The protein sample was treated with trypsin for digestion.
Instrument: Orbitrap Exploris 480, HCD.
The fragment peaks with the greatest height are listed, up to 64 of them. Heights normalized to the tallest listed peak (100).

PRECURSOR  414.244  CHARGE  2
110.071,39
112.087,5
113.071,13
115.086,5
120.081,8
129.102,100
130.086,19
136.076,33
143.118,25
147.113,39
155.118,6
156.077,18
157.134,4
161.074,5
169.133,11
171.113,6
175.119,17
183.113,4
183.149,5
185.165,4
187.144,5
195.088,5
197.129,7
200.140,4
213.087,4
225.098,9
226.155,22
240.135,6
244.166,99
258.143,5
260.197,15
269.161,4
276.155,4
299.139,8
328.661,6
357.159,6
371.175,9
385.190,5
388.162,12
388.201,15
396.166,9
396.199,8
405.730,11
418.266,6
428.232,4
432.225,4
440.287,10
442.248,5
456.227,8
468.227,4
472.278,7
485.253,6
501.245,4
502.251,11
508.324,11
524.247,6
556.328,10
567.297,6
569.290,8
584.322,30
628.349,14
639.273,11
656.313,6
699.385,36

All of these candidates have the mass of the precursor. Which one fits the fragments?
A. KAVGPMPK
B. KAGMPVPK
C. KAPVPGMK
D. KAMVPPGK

Result: B, KAGMPVPK.

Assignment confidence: 0.99
Peaks accounted for:
y1-H2O: 129.102
y1-NH3: 130.086
y1: 147.113
b2-NH3: 183.113
b2: 200.140
y2-H2O: 226.155
b3-NH3: 240.135
y2: 244.166
internal AGMP: 357.159
b4-NH3: 371.175
internal GMPV: 385.190
b4: 388.201
p-NH3++: 405.730
y4: 440.287
b5-NH3: 468.227
b5: 485.253
a6: 556.328
b6-NH3: 567.297
b6: 584.322
y6: 628.349
y7: 699.385